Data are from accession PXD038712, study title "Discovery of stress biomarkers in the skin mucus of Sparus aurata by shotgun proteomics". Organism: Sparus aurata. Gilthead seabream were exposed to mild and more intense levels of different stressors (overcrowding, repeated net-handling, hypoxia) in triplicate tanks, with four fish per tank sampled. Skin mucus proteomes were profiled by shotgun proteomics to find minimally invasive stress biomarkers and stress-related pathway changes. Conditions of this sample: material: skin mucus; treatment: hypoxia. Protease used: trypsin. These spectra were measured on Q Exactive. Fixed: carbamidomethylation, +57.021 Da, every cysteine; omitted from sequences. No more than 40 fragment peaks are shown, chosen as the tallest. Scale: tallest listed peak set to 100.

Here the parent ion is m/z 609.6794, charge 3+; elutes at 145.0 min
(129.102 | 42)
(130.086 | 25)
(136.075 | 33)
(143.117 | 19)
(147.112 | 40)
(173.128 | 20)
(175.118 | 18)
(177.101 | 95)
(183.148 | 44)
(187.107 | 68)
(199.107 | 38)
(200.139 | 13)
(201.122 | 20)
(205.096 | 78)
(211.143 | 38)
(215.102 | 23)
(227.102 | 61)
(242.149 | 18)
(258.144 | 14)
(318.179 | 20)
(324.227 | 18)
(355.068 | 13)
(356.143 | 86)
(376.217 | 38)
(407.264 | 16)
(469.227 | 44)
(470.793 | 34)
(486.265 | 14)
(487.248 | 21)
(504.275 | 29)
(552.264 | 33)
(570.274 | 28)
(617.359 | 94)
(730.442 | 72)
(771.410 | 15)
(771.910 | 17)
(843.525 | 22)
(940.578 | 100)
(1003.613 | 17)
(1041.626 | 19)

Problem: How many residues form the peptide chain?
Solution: 16 residues long.

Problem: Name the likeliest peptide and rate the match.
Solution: GFLPEELTPLILQTQK (very high)

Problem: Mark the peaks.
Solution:
940.578 y8
177.101 a2
617.359 y5
356.143 int. PEE
205.096 b2
730.442 y6
227.102 int. PE
469.227 int. LPEE
183.148 int. LP-CO
129.102 y1-H2O
147.112 y1
199.107 int. TP
376.217 y3
211.143 int. LP
470.793 y8^2+
504.275 y4
570.274 int. PEELT
130.086 y1-NH3
843.525 y7
487.248 y4-NH3
318.179 b3
1041.626 y9
242.149 int. LQ
324.227 int. PLI
258.144 y2-NH3
486.265 y4-H2O

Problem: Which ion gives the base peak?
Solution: The identity of the m/z 940.578 peak is y8: the last 8 residues (PLILQTQK), charge 1+.